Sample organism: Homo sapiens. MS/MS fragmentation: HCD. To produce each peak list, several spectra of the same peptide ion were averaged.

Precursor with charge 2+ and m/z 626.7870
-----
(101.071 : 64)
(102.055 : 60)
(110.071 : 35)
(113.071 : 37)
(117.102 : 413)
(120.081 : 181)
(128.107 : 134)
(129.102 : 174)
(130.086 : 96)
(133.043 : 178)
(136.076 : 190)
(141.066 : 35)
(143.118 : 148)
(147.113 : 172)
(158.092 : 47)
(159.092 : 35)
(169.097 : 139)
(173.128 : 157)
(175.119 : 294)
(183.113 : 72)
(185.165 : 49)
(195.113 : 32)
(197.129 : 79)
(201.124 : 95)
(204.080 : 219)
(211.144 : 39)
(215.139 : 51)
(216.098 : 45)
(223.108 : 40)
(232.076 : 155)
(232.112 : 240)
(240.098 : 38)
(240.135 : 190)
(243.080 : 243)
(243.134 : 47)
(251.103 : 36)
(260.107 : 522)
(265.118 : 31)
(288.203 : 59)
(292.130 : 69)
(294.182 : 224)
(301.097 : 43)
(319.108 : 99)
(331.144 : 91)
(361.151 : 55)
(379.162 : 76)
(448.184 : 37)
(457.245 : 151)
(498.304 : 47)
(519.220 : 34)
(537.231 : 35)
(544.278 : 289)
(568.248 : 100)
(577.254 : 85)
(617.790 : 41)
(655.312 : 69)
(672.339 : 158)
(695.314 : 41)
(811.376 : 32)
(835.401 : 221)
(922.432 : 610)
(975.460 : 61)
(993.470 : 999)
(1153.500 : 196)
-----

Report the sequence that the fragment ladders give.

Precursor m/z = 626.7870, charge = 2+, neutral mass = 1251.559 Da.

y series from the C-terminal end, starting value H2O + H+ (19.018):
y1 147.113: +128.095 = K
y2 294.182: +147.069 = F
y3 457.245: +163.063 = Y
y4 544.278: +87.033 = S
y5 672.339: +128.061 = Q
y6 835.401: +163.062 = Y
y7 922.432: +87.031 = S
y8 993.470: +71.038 = A
y? 1153.500: +160.030 = a gap, perhaps C + G
MH+ - last y ion: 99.07 = V

Start at 1.007 (a proton) and follow the b series from the N-terminus:
b2 260.107: +259.100 = a gap, perhaps C + R, or M + Q
b3 331.144: +71.037 = A

Partial sequence: V(160.030 Da)ASYQSYFK.

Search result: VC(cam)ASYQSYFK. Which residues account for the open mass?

160.030 Da is C(cam), whose residues add up to 160.031.
Its calculated mass is 1251.559 Da, and the precursor gives 1251.559.

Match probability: 99%
Fragment ions: immonium Q at 101.07, immonium F at 120.08, y1-H2O at 129.10, y1-NH3 at 130.09, immonium C(cam) at 133.04, immonium Y at 136.08, y1 at 147.11, C(cam)A-CO internal at 204.08, QS internal at 216.10, SY-CO internal at 223.11, C(cam)A internal at 232.08, a2 at 232.11, SY internal at 251.10, b2 at 260.11, YQ internal at 292.13, y2 at 294.18, C(cam)AS-H2O internal at 301.10, C(cam)AS internal at 319.11, b3 at 331.14, SYQ-H2O internal at 361.15, SYQ internal at 379.16, y3 at 457.25, y4 at 544.28, y9-H2O^2+ at 568.25, y9^2+ at 577.25, y5-NH3 at 655.31, y5 at 672.34, y6 at 835.40, y7 at 922.43, y8-H2O at 975.46, y8 at 993.47, y9 at 1153.50